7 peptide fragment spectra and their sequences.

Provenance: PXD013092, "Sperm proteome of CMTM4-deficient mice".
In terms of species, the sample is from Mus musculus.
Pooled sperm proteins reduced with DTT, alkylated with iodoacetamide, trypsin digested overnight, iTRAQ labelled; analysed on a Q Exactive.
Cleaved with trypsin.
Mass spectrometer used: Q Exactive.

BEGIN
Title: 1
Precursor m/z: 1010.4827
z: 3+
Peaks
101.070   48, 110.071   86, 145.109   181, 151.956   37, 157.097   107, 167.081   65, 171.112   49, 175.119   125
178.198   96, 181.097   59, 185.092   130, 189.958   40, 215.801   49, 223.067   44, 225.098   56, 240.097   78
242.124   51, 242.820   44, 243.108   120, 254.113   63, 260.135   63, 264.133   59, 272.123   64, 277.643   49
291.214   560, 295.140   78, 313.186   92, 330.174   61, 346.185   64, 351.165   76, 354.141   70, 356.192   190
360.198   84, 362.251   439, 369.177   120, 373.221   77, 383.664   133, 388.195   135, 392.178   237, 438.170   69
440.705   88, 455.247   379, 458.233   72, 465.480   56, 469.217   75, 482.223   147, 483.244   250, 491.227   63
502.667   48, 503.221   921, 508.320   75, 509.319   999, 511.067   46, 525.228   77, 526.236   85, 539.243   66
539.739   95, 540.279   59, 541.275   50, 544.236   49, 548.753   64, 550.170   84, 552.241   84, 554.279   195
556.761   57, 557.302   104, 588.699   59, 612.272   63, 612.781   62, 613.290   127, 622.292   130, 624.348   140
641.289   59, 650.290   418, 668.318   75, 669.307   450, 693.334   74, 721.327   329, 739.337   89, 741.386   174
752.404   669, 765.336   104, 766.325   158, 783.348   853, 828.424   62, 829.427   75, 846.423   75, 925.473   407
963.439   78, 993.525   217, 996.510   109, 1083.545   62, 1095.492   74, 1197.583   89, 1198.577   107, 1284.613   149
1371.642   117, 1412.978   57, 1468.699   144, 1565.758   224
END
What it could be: {"[iTRAQ4plex]-SNHADNPTNQQLPPSSGGSAPSPSPSPTR": 0.99}
Error: -3.1 ppm | Source protein: Alpha-N-acetylgalactosaminide alpha-2,6-sialyltransferase 2 (St6galnac2, C0J8I2) | Residues: 21-49 | Protein's organism: Mus musculus
Peak annotations: 101.07 is Q immonium, 110.07 is H immonium, 145.11 is intact tag, 175.12 is y1, 242.12 is b3^2+, 254.11 is int. PSS-H2O, 272.12 is int. PSS, 277.64 is b4^2+, 346.19 is b2, 356.19 is y3-NH3, 369.18 is int. PPSS, 373.22 is y3, 383.66 is b6-NH3^2+, 392.18 is b6^2+, 438.17 is int. NHAD, 440.71 is b7^2+, 455.25 is a3, 482.22 is b8-H2O^2+, 483.24 is b3, 491.23 is b8^2+, 539.24 is b9-H2O^2+, 539.74 is b9-NH3^2+, 540.28 is y5-NH3, 554.28 is b4, 557.30 is y5, 612.27 is b10^2+, 669.31 is b5, 741.39 is y7, 765.34 is b6-H2O, 766.33 is b6-NH3, 783.35 is b6, 828.42 is y8, 925.47 is y9, 963.44 is b8-H2O, 996.51 is y10, 1083.55 is y11, 1095.49 is b9, 1197.58 is y13, 1198.58 is y13 isotope, 1284.61 is y14, 1371.64 is y15, 1468.70 is y16, 1565.76 is y17

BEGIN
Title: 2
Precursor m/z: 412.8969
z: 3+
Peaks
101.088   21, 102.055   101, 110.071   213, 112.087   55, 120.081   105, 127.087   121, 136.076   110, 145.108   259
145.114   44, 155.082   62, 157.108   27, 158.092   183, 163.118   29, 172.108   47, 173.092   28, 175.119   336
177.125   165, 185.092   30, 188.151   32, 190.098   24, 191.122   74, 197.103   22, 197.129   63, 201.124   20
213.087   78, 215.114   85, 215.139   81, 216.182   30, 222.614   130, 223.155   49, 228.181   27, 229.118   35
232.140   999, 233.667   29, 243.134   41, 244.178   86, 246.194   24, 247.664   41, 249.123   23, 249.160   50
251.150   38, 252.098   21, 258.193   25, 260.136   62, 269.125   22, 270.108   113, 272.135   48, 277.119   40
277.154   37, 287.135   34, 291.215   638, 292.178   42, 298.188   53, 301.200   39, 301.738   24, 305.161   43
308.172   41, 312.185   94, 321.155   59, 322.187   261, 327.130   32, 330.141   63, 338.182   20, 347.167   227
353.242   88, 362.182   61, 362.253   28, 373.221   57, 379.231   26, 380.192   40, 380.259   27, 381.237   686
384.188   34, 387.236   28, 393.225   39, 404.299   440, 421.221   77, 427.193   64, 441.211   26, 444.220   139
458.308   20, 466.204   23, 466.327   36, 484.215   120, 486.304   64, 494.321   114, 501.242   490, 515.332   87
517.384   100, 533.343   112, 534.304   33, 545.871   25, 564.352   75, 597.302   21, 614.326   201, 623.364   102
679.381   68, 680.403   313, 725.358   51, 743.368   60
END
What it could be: {"[iTRAQ4plex]-VHIEIGPDGR": 0.99}
Error: -4.5 ppm
Peak annotations: 102.06 is E immonium, 110.07 is H immonium, 112.09 is R-NH3 immonium, 127.09 is int. GP-CO, 145.11 is intact tag, 155.08 is int. GP, 157.11 is y1-H2O, 158.09 is y1-NH3, 175.12 is y1, 185.09 is int. PD-CO, 191.12 is b2^2+, 213.09 is int. PD, 215.11 is y2-NH3, 215.14 is int. IE-CO, 216.18 is a1, 222.61 is y4^2+, 223.16 is int. HI-CO, 232.14 is y2, 243.13 is int. IE, 244.18 is b1, 247.66 is b3^2+, 251.15 is int. HI, 270.11 is int. GPD, 312.19 is b4^2+, 327.13 is int. GPDG, 330.14 is y3-NH3, 347.17 is y3, 353.24 is a2, 362.18 is int. HIE-H2O, 380.19 is int. HIE, 381.24 is b2, 427.19 is y4-NH3, 444.22 is y4, 466.33 is a3, 484.22 is y5-NH3, 494.32 is b3, 501.24 is y5, 597.30 is y6-NH3, 614.33 is y6, 623.36 is b4, 725.36 is y7-H2O, 743.37 is y7

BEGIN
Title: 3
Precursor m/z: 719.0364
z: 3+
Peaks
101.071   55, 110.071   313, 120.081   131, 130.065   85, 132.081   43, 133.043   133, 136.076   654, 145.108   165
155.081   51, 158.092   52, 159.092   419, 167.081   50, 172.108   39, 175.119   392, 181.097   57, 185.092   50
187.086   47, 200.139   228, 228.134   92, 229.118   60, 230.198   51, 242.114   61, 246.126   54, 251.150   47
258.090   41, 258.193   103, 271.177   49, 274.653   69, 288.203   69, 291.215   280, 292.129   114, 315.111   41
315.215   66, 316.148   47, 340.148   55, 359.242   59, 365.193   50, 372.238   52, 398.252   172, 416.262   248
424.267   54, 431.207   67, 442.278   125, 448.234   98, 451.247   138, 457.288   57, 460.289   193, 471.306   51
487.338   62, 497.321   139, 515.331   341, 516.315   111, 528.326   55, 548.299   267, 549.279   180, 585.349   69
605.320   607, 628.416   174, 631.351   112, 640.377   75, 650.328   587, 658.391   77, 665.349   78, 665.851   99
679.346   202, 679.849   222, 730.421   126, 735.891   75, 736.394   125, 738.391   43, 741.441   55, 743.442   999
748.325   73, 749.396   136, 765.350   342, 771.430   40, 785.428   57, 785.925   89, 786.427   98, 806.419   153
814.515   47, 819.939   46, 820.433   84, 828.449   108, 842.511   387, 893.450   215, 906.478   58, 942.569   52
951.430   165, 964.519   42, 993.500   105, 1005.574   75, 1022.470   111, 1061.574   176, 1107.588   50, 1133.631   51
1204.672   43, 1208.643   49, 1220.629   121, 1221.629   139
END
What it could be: {"[iTRAQ4plex]-GLTVIDVYQAWC[Carbamidomethyl]GPC[Carbamidomethyl]K[iTRAQ4plex]": 0.99}
Error: +1.3 ppm | Source protein: Thioredoxin domain-containing protein 3 (Nme8, Q715T0) | Residues: 28-43 | Protein's organism: Mus musculus
Peak annotations: 101.07 is Q immonium, 133.04 is C(cam) immonium, 136.08 is Y immonium, 145.11 is intact tag, 155.08 is int. GP, 159.09 is W immonium, 229.12 is int. ID, 258.09 is int. PC[Carbamidomethyl], 274.65 is y3^2+, 291.22 is y1, 292.13 is int. YQ, 315.11 is int. C[Carbamidomethyl]GP, 315.22 is b2, 398.25 is b3-H2O, 416.26 is b3, 451.25 is y2, 487.34 is a4, 497.32 is b4-H2O, 515.33 is b4, 548.30 is y3, 605.32 is y4, 628.42 is b5, 743.44 is b6, 748.33 is y5-NH3, 765.35 is y5, 814.52 is a7, 842.51 is b7, 951.43 is y6, 1005.57 is b8, 1022.47 is y7, 1133.63 is b9, 1204.67 is b10

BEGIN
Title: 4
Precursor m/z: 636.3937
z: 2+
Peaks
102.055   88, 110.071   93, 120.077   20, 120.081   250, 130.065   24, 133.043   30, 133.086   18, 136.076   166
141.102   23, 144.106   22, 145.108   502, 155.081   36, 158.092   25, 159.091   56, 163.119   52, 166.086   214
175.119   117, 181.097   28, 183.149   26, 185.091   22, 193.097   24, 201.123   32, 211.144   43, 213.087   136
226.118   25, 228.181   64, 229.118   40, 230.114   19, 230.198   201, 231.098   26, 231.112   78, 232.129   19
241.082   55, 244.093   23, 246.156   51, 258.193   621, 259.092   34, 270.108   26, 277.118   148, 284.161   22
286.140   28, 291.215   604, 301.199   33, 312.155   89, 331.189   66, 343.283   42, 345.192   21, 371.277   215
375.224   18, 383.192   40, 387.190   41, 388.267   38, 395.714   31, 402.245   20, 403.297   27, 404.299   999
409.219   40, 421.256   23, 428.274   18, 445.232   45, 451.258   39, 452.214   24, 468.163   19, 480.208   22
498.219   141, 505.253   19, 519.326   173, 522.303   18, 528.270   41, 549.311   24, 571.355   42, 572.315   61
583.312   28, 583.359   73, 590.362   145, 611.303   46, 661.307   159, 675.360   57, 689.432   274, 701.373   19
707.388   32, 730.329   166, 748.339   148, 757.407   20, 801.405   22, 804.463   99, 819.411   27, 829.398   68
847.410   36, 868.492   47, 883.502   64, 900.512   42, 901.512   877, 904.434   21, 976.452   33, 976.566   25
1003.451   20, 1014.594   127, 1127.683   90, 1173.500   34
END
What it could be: {"[iTRAQ4plex]-IIPDVADLK[iTRAQ4plex]": 0.99}
Error: -0.9 ppm | Source protein: Protein EFR3 homolog A (Efr3a, Q8BG67) | Residues: 499-507 | Protein's organism: Mus musculus
Peak annotations: 145.11 is intact tag, 183.15 is int. IP-CO, 185.09 is int. PD-CO, 201.12 is int. DL-CO, 211.14 is int. IP, 213.09 is int. PD, 229.12 is int. DL, 230.20 is a1, 258.19 is b1, 286.14 is int. DVA, 291.22 is y1, 312.16 is int. PDV, 343.28 is a2, 371.28 is b2, 383.19 is int. PDVA, 404.30 is y2, 451.26 is y7^2+, 498.22 is int. PDVAD, 519.33 is y3, 583.36 is b4, 590.36 is y4, 611.30 is int. PDVADL, 689.43 is y5, 804.46 is y6, 868.49 is b7, 883.50 is y7-H2O, 901.51 is y7, 1014.59 is y8

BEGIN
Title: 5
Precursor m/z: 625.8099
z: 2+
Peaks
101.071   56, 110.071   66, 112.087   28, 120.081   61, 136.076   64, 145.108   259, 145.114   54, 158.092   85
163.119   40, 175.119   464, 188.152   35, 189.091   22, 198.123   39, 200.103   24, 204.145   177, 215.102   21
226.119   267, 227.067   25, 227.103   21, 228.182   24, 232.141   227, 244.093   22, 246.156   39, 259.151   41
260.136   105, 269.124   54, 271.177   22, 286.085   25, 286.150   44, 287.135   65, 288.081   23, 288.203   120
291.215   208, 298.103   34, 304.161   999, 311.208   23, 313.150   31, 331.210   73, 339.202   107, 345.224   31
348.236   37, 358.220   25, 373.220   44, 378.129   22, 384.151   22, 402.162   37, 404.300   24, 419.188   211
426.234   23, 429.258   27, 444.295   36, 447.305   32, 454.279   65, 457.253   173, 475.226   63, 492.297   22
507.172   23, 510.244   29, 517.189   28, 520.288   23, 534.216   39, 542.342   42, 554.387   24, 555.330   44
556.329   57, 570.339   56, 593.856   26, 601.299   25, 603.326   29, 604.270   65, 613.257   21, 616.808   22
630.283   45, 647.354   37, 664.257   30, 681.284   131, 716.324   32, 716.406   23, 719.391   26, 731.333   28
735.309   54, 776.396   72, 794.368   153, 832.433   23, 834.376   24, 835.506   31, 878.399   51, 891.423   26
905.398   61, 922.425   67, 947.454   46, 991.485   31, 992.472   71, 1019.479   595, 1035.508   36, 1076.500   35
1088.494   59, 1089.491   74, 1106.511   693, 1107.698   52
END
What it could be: {"[iTRAQ4plex]-SPQIFDDER": 0.99}
Error: -0.7 ppm | Source protein: Unconventional myosin-Id (Myo1d, Q5SYD0) | Residues: 597-605 | Protein's organism: Mus musculus
Peak annotations: 101.07 is Q immonium, 112.09 is R-NH3 immonium, 120.08 is F immonium, 145.11 is intact tag, 158.09 is y1-NH3, 175.12 is y1, 198.12 is int. PQ-CO, 204.15 is a1, 226.12 is int. PQ, 232.14 is b1, 286.15 is y2-H2O, 287.14 is y2-NH3, 304.16 is y2, 339.20 is int. PQI, 378.13 is int. FDD, 402.16 is y3-NH3, 419.19 is y3, 429.26 is a3, 457.25 is b3, 507.17 is int. FDDE, 510.24 is y8^2+, 517.19 is y4-NH3, 534.22 is y4, 542.34 is a4, 570.34 is b4, 601.30 is int. PQIFD, 616.81 is prec-H2O^2+, 664.26 is y5-NH3, 681.28 is y5, 716.32 is int. PQIFDD, 794.37 is y6, 832.43 is b6, 905.40 is y7-NH3, 922.43 is y7, 947.45 is b7, 1019.48 is y8, 1076.50 is b8

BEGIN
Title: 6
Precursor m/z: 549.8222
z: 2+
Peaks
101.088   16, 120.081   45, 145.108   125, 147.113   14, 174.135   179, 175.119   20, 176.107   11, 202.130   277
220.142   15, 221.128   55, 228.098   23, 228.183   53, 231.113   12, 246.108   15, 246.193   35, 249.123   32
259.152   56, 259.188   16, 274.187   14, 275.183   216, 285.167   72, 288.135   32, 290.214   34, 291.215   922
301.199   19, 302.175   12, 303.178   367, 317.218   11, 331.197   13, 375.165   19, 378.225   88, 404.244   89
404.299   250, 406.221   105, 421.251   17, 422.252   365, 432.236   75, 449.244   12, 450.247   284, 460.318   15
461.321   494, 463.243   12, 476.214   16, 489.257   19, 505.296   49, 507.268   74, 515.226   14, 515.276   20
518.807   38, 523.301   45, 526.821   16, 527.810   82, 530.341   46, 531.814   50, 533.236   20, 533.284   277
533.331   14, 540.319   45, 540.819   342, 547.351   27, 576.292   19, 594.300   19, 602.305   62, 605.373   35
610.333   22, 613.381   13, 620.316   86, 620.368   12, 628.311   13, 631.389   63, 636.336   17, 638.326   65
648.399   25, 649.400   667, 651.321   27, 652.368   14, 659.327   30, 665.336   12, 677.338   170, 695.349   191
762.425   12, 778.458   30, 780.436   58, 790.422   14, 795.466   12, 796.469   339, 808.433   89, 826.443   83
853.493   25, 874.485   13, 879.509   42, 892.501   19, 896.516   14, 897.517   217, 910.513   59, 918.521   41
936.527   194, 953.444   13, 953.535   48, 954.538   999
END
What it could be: {"[iTRAQ4plex]-GTFTSGLK[iTRAQ4plex]": 0.99}
Error: -2.4 ppm | Source protein: Succinate--CoA ligase [ADP-forming] subunit beta, mitochondrial (Sucla2, Q9Z2I9) | Residues: 109-116 | Protein's organism: Mus musculus
Peak annotations: 120.08 is F immonium, 145.11 is intact tag, 174.14 is a1, 202.13 is b1, 221.13 is int. TF-CO, 228.10 is int. TSG-H2O, 231.11 is int. TF-H2O, 246.11 is int. TSG, 249.12 is int. TF, 274.19 is y1-NH3, 275.18 is a2, 285.17 is b2-H2O, 291.22 is y1, 303.18 is b2, 404.30 is y2, 422.25 is a3, 432.24 is b3-H2O, 450.25 is b3, 461.32 is y3, 530.34 is y4-H2O, 533.28 is b4-H2O, 540.82 is prec-H2O^2+, 610.33 is a5, 620.32 is b5-H2O, 631.39 is y5-H2O, 638.33 is b5, 649.40 is y5, 677.34 is b6-H2O, 695.35 is b6, 778.46 is y6-H2O, 780.44 is a7, 790.42 is b7-H2O, 796.47 is y6, 808.43 is b7, 879.51 is y7-H2O, 897.52 is y7

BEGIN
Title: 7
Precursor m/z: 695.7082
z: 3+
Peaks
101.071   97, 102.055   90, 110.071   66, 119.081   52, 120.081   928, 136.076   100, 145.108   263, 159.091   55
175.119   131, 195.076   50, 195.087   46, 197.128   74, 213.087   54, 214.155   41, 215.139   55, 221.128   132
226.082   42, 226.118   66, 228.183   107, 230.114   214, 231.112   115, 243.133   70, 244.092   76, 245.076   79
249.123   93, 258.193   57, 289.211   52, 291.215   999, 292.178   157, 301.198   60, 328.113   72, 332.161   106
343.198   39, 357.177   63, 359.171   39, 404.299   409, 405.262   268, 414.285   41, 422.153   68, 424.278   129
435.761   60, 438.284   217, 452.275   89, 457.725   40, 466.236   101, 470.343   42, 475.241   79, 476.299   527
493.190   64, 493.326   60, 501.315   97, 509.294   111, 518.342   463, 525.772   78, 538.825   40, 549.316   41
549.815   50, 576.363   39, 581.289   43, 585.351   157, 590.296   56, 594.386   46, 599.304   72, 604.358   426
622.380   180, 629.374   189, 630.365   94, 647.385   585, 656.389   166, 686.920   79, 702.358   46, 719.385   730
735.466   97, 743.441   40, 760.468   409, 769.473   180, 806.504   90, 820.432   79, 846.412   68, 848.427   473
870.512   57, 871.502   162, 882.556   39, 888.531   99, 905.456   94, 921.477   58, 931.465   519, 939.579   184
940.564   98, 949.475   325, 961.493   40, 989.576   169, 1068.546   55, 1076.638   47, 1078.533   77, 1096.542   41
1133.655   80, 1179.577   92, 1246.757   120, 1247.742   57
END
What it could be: {"[iTRAQ4plex]-FLAQDETFTQLENLK[iTRAQ4plex]": 0.99}
Error: -0.3 ppm | Source protein: Outer dynein arm-docking complex subunit 3 (ODAD3, Q8BSN3) | Residues: 374-388 | Protein's organism: Mus musculus
Peak annotations: 101.07 is Q immonium, 102.06 is E immonium, 120.08 is F immonium, 145.11 is intact tag, 215.14 is int. LE-CO, 221.13 is int. TF-CO, 230.11 is int. TQ, 231.11 is int. TF-H2O, 243.13 is int. LE, 244.09 is int. QD, 245.08 is int. DE, 249.12 is int. TF, 291.22 is y1, 292.18 is b1, 343.20 is int. TQL, 357.18 is int. LEN, 404.30 is y2, 405.26 is b2, 435.76 is y6-H2O^2+, 476.30 is b3, 493.19 is int. DETF, 501.32 is y3-NH3, 518.34 is y3, 576.36 is a4, 604.36 is b4, 629.37 is y4-H2O, 647.39 is y4, 702.36 is b5-NH3, 719.39 is b5, 743.44 is y5-NH3, 760.47 is y5, 820.43 is a6, 848.43 is b6, 870.51 is y6-H2O, 871.50 is y6-NH3, 888.53 is y6, 921.48 is a7, 931.47 is b7-H2O, 949.48 is b7, 989.58 is y7, 1068.55 is a8, 1078.53 is b8-H2O, 1096.54 is b8, 1179.58 is b9-H2O